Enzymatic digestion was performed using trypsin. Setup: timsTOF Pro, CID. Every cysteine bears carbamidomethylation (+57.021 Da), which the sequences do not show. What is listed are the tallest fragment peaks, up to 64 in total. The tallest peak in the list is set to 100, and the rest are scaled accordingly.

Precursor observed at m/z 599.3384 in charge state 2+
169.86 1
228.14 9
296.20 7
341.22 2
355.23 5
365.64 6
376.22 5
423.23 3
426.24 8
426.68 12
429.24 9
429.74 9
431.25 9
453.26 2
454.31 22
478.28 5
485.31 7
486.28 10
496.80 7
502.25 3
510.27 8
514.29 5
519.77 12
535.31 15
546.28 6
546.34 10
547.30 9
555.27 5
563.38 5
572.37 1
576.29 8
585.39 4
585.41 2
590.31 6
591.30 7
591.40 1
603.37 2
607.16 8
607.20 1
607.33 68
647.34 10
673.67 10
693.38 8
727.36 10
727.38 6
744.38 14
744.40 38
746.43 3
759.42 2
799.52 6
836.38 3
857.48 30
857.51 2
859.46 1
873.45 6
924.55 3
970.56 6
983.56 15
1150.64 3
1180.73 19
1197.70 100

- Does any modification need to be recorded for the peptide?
  No reportable modification.

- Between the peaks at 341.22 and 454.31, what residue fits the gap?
  That is a gap of 113.09, so it matches leucine or isoleucine (L/I) (residue mass 113.08).

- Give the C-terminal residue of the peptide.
  Arginine, symbol R.

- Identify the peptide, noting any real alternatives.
  * AGVLLHPTSFR - near certain, 99%

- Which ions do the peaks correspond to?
  m/z 510.27: y_4
m/z 607.33: y_5 +P
m/z 744.38: y_6 +H
m/z 857.48: y_7 +L
m/z 429.24: y_7 2+
m/z 970.56: y_8 +L
m/z 535.31: y_9 2+ +V
m/z 228.14: b_3 +AGV
m/z 341.22: b_4 +L
m/z 454.31: b_5 +L
m/z 727.36: y_6-NH3
m/z 429.74: b_9-H2O 2+